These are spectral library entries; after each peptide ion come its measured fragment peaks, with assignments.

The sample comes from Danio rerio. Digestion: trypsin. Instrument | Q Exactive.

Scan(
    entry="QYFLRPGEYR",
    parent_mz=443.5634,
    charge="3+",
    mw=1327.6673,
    peakList={101.071: (91, "a1"), 103.055: 39, 112.087: (131, "immonium R-NH3"), 115.087: 86, 116.071: 38, 120.081: (999, "immonium F"), 129.102: 59, 136.075: (591, "immonium Y"), 157.108: (45, "y1-H2O"), 158.092: (62, "y1-NH3"), 170.060: 68, 175.118: (185, "y1"), 202.086: 74, 229.154: 47, 233.164: 137, 246.123: 338, 247.107: 386, 253.165: 148, 264.133: (71, "a2"), 270.192: (60, "LR internal"), 274.118: (135, "b2-H2O"), 283.144: 39, 284.124: (50, "PGE internal"), 311.154: (56, "y5^2"), 321.155: (39, "y2-NH3"), 338.181: (408, "y2"), 345.688: (40, "b5-H2O^2"), 389.203: (159, "y6^2"), 417.260: (78, "FLR internal"), 421.186: (68, "b3-H2O"), 437.558: (288, "p-H2O^3"), 445.745: (358, "y7^2"), 519.279: (460, "y8^2"), 524.248: (74, "y4"), 553.308: 57, 600.811: (83, "y9^2"), 604.270: (42, "y5-NH3"), 621.297: (422, "y5"), 700.374: 120, 760.371: (58, "y6-NH3")}
)
Probability correct: 99%

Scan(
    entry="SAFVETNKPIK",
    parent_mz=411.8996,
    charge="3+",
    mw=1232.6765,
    peakList={86.097: (929, "immonium L/I"), 87.056: (124, "immonium N"), 101.071: 42, 102.055: (78, "immonium E"), 110.071: 102, 120.081: (999, "immonium F"), 127.086: 125, 129.102: (442, "y1-H2O"), 130.086: (170, "y1-NH3"), 131.081: (654, "a2"), 136.076: 109, 147.113: (265, "y1"), 159.076: (173, "b2"), 159.091: 62, 171.076: 116, 173.128: 45, 175.119: 46, 185.092: 71, 187.144: 45, 189.087: 45, 191.117: 72, 197.128: 51, 199.180: 159, 201.123: (94, "VE-CO internal"), 203.102: (64, "ET-CO internal"), 215.138: 55, 218.150: 53, 219.116: 48, 219.149: (345, "FV-CO internal"), 226.118: 77, 229.118: (53, "VE internal"), 231.097: (47, "ET internal"), 247.144: (86, "FV internal"), 252.105: 66, 357.249: (126, "y3"), 387.186: 71, 395.192: 40, 605.279: 49, 700.434: (80, "y6"), 829.477: (144, "y7")}
)
Probability correct: 99%

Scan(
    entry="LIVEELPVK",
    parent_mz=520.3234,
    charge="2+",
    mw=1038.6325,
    peakList={72.081: (257, "immonium V"), 74.061: 60, 84.045: (47, "immonium E-H2O"), 84.081: (40, "immonium K-NH3"), 86.097: (999, "immonium L/I"), 101.071: 30, 102.055: (37, "immonium E"), 110.072: 35, 120.081: 184, 129.066: 42, 129.102: (55, "y1-H2O"), 130.086: (28, "y1-NH3"), 132.102: 54, 136.076: 151, 147.113: (76, "y1"), 157.133: 39, 165.054: 65, 169.134: (42, "PV-CO internal"), 171.149: 41, 182.081: 92, 187.086: 40, 197.128: (56, "PV internal"), 199.180: (332, "a2"), 201.123: (73, "VE-CO internal"), 205.097: 78, 214.154: 39, 215.139: 69, 227.175: (99, "b2"), 229.118: (59, "VE internal"), 233.147: 36, 242.149: 39, 260.139: 118, 276.134: 144, 288.134: 71, 343.234: (191, "y3"), 358.160: (45, "VEE internal"), 361.223: 32, 456.318: (36, "y4"), 714.401: (41, "y6"), 813.472: (101, "y7")}
)
Probability correct: 99%

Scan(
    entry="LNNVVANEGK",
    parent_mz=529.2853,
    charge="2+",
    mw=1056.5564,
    peakList={74.061: 50, 84.045: (84, "immonium E-H2O"), 84.081: (137, "immonium K-NH3"), 86.097: (999, "immonium L/I"), 87.056: (165, "immonium N"), 101.071: 84, 120.081: 76, 129.102: (322, "y1-H2O"), 130.086: (50, "y1-NH3"), 136.075: 197, 141.102: 63, 147.113: (78, "y1"), 169.097: 68, 171.149: (100, "VV-CO internal"), 175.120: 74, 183.113: 180, 186.123: (167, "y2-H2O"), 199.144: (76, "VV internal"), 200.139: (153, "a2"), 204.134: (174, "y2"), 211.107: (119, "b2-NH3"), 212.066: 54, 214.118: (79, "NV internal"), 228.134: (473, "b2"), 229.093: (182, "NN internal"), 244.093: (59, "NE internal"), 315.166: (60, "y3-H2O"), 325.150: (64, "b3-NH3"), 328.161: (55, "NNV internal"), 333.176: (81, "y3"), 342.176: (148, "b3"), 379.197: 120, 386.213: 107, 447.219: (118, "y4"), 518.257: (239, "y5"), 617.324: (303, "y6"), 620.314: 82, 715.372: 108, 716.388: (103, "y7"), 830.432: (87, "y8")}
)
Probability correct: 99%